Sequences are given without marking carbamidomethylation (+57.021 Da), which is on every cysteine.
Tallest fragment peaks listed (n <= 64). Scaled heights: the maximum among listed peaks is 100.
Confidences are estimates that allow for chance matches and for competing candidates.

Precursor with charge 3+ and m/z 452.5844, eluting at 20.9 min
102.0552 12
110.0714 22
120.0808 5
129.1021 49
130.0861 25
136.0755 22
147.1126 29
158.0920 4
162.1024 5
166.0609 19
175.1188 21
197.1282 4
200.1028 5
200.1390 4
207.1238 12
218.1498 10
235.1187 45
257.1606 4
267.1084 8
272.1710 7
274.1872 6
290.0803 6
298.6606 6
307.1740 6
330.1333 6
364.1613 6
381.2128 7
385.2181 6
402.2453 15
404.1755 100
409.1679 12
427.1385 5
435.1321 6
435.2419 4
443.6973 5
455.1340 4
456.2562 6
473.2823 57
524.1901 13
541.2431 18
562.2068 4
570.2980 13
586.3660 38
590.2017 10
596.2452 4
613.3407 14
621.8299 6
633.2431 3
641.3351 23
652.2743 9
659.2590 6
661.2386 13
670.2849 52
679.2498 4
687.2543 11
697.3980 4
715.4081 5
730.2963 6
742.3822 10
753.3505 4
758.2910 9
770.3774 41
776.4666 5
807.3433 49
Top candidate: LDRANAEIAQVR
Conf.: very strong
Modified residues: none
Formula: C56H98N20O19
Calculated monoisotopic mass: 1354.7317 Da
Share of listed intensity explained: 31%
Cleavages seen: 10 of 11
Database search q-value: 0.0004
Protein: Transforming acidic coiled-coil-containing protein 2 (TACC2, O95359)
Protein positions: 2885-2896
Species: Homo sapiens
Order not shown by the fragments: D2-R3
Peak annotations:
102.06,imm(E)
158.09,y1-NH3
175.12,y1
257.16,y2-NH3
274.19,y2
385.22,b3
402.25,y3
456.26,b4
473.28,y4
570.30,b5
586.37,y5
613.34,a6
621.83,y11^2
641.34,b6
697.40,y6-H2O
715.41,y6
742.38,a7
753.35,b7-NH3
770.38,b7

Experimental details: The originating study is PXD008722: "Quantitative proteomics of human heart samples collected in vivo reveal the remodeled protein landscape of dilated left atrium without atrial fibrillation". The sample derives from Homo sapiens. Recorded for this sample: material: right atrium biopsy; clinical group: mitral valve regurgitation; fraction: 11. enzyme=trypsin. Fragment spectra were generated by HCD and measured on Q Exactive.